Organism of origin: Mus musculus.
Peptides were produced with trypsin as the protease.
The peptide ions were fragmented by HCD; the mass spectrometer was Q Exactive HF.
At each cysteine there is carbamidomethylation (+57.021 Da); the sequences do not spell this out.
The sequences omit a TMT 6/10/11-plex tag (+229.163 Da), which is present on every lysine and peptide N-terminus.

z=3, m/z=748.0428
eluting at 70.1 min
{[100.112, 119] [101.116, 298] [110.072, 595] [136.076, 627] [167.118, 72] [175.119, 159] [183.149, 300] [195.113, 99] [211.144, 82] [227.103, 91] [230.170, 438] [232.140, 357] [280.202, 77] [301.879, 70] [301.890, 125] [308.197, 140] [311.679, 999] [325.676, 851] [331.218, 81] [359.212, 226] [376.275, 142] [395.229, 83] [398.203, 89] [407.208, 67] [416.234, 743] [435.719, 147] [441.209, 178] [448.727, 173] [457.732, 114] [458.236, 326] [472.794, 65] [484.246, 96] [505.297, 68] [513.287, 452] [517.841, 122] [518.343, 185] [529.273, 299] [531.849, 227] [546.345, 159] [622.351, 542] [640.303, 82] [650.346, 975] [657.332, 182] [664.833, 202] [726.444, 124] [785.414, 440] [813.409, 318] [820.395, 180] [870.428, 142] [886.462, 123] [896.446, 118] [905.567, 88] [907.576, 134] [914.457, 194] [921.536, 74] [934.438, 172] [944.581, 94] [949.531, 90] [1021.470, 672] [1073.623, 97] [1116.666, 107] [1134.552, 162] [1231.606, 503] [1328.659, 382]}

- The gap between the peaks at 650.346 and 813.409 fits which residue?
  The gap amounts to 163.063; the matching residue is tyrosine (Y) at residue mass 163.063.

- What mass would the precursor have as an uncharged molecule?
  2241.107 Da, obtained as 3 × (m/z − 1.00728).

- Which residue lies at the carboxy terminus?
  That is arginine (R).

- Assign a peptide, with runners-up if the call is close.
  EGPHYTPPISNYQAPEGR [0.99]

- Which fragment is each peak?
  175.119: y1+, 232.140: y2+, 458.236: y4+, 529.273: y5+, 657.332: y6+, 820.395: y7+, 934.438: y8+, 1021.470: y9+, 1134.552: y10+, 1231.606: y11+, 1328.659: y12+, 664.833: y12++, 359.212: b1+, 416.234: b2+, 513.287: b3+, 650.346: b4+, 325.676: b4++, 813.409: b5+, 407.208: b5++, 914.457: b6+, 457.732: b6++, 441.209: y4-NH3+, 640.303: y6-NH3+, 398.203: b5-H2O++, 896.446: b6-H2O+, 448.727: b6-H2O++, 331.218: a1+, 622.351: a4+, 785.414: a5+, 886.462: a6+, 167.118: internal-PP-CO, 183.149: internal-PI-CO, 195.113: internal-PP, 211.144: internal-PI, 227.103: internal-PE, 308.197: internal-PPI, 395.229: internal-PPIS, 110.072: imm(H), 136.076: imm(Y), 230.170: cleaved tag